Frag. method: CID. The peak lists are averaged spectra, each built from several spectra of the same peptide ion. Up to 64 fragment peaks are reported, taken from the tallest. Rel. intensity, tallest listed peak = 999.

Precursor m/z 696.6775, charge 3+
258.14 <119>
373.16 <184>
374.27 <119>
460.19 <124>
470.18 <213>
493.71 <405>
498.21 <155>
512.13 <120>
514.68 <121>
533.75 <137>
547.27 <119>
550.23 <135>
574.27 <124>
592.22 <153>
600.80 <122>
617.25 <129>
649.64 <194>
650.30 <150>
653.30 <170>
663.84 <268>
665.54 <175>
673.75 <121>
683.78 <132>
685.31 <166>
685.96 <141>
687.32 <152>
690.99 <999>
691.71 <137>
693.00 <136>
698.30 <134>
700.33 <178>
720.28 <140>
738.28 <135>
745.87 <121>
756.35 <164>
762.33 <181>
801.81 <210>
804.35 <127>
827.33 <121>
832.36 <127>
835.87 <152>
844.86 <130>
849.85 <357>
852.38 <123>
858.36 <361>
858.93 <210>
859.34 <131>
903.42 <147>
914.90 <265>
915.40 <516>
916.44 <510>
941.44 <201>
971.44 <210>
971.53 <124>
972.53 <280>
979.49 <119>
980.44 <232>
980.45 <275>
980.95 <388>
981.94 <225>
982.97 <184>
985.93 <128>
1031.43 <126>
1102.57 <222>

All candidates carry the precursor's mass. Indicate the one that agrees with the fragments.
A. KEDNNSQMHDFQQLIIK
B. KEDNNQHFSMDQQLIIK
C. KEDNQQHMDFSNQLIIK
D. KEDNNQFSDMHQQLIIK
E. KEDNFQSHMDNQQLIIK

E

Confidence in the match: 99%
Assignments:
971.53 → y8
1102.57 → y9
663.84 → y11 2+
980.45 → y16 2+
258.14 → b2
373.16 → b3
762.33 → b6
493.71 → b8 2+
673.75 → b11 2+
801.81 → b13 2+
858.36 → b14 2+
914.90 → b15 2+
971.44 → b16 2+
470.18 → b4-NH3
617.25 → b5-NH3
550.23 → b9-H2O 2+
849.85 → b14-NH3 2+
690.99 → p-NH3 3+
915.40 → b15 2+ 13C
980.95 → y16 2+ 13C